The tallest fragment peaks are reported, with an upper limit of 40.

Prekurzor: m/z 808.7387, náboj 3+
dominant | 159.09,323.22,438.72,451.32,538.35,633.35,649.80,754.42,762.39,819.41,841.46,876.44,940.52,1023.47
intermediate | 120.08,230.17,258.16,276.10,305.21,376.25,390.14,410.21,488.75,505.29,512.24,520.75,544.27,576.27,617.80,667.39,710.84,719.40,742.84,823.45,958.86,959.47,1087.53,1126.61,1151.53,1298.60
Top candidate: [+304.2071]-AEQEGGM[+15.9949]QFWVSSESK[+304.2071] (99%)
Mods: a TMTpro tag on the N-terminus, oxidation on M7 and a TMTpro tag on K16
Molecular formula: C93[13C]14H164N22[15N]4O35S
Mass error: +0.8 ppm
Bonds covered: 15 of 15
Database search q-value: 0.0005
Protein match: CD109 antigen (CD109, Q6YHK3)
Position in protein: 1115-1130
Organism: Homo sapiens
Measured neutral mass: 2423.194 Da
What each peak is:
451.32: y1
538.35: y2
667.39: y3
754.42: y4
841.46: y5
940.52: y6
1126.61: y7
376.25: b1
505.29: b2
633.35: b3
762.39: b4
819.41: b5
876.44: b6
1023.47: b7
1151.53: b8
1298.60: b9
823.45: y5-H2O
959.47: b7-CH4SO
1087.53: b8-CH4SO
276.10: M[+15.9949]Q internal
390.14: GGM[+15.9949]Q internal
120.08: Imm-F
159.09: Imm-W
305.21: tag ion

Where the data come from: In terms of species, the sample is from Homo sapiens. Digest: trypsin. Mass spectrometer: Orbitrap Exploris 480. Fragmentation method: HCD.